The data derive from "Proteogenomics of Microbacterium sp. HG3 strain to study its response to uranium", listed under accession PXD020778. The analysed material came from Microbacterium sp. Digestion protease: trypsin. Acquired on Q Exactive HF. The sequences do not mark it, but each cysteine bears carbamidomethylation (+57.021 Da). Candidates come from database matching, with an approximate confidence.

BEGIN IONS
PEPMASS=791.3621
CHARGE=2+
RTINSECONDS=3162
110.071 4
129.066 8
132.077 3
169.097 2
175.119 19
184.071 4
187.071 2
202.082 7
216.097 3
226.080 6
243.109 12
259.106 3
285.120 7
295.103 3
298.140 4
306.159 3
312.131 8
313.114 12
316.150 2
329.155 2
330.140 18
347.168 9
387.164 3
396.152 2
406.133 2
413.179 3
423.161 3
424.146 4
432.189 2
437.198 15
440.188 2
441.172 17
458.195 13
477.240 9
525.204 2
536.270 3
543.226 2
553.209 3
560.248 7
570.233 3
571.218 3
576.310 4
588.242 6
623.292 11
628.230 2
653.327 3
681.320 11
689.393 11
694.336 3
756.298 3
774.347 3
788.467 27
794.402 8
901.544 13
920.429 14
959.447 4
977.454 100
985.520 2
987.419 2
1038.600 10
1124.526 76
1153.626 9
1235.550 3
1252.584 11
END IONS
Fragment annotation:
175.119	y1
306.159	y2
437.198	y3
536.270	y4
623.292	y5
694.336	y6
920.429	y8
977.454	y9
1124.526	y10
1252.584	y11
129.066	b2
216.097	b3
330.140	b4
458.195	b5
959.447	y9-H2O
1235.550	y11-NH3
312.131	b4-H2O
313.114	b4-NH3
440.188	b5-H2O
441.172	b5-NH3
588.242	b6-NH3
169.097	int. PA
184.071	int. SN-H2O
187.071	int. GE
202.082	int. SN
243.109	int. NQ
259.106	int. GSN
298.140	int. EPA
387.164	int. GSNQ
Top hit: AGSNQFGEPASVMMR
Conf.: 99%
Modified residues: none
Formula: C65H104N20O22S2
Share of listed intensity explained: 67%
Cleavages seen: 12 of 14
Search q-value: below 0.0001
Observed mass: 1580.710 Da
Likely co-fragmented peptide: VSEIDHIVLVGGSTR (2+), giving b3 316.150, y5 477.240, y6 576.310, b6 681.320, y7 689.393, y8 788.467, b7 794.402, y9 901.544, y10 1038.600, y11 1153.626